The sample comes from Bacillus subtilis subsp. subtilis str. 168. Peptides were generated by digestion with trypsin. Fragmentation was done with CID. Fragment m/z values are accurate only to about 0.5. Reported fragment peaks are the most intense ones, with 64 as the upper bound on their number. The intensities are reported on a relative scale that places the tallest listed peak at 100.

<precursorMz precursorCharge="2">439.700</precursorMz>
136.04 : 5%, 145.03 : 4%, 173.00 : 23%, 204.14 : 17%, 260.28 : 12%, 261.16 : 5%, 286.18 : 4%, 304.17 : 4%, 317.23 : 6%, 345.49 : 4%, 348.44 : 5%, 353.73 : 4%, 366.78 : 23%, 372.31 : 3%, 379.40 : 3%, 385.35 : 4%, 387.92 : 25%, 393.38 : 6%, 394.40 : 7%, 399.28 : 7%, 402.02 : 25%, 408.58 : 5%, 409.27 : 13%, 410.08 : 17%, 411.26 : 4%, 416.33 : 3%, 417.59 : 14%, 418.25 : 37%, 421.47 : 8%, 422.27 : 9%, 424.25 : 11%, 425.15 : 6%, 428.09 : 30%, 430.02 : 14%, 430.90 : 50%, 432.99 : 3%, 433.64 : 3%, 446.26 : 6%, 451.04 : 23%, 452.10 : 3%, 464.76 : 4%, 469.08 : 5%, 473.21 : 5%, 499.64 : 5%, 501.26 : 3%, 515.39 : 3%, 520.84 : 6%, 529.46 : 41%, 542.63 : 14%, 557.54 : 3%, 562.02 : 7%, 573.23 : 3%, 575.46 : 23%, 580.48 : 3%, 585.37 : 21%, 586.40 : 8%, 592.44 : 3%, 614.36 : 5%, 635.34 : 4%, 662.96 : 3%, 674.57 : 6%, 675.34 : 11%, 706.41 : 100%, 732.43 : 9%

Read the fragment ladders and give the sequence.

The precursor at m/z 439.700, charge 2+, has a neutral mass of 877.385 Da.

y-ion ladder, read starting at the C-terminus, from H2O plus a proton (19.018):
y2 204.14: +185.12 = perhaps A + N, or G + K/Q (order unknown)
y3 317.23: +113.09 = L/I
y4 446.26: +129.03 = E
y5 575.46: +129.20 = E
y6 706.41: +130.95 = M
Taking the last y ion from MH+ leaves 171.98 = perhaps A + T, or D + G (order unknown)

The b series goes from the N-terminus, and its starting value is a proton (1.007):
b? 173.00: +171.99 = perhaps A + T, or D + G (order unknown)
b? 304.17: +131.17 = M
b? 675.34: +371.17 = residues left unassigned
b? 732.43: +57.09 = G
Step from the last b ion to MH+ less water: 127.95 = K/Q

The steps fix <171.99>MEELG(K/Q), where a mass stands for residues that they leave open. Any L could be I.

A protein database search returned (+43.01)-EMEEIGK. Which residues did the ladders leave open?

Gap 171.99 -> (+43.01)-E (172.048)
Total: 877.385 Da calculated, 877.385 Da from the precursor.

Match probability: 90%
Assigned peaks: 145.03 a1 | 173.00 b1 | 204.14 y2 | 286.18 b2-H2O | 304.17 b2 | 317.23 y3 | 430.90 prec-H2O++ | 446.26 y4 | 575.46 y5 | 675.34 b5 | 706.41 y6 | 732.43 b6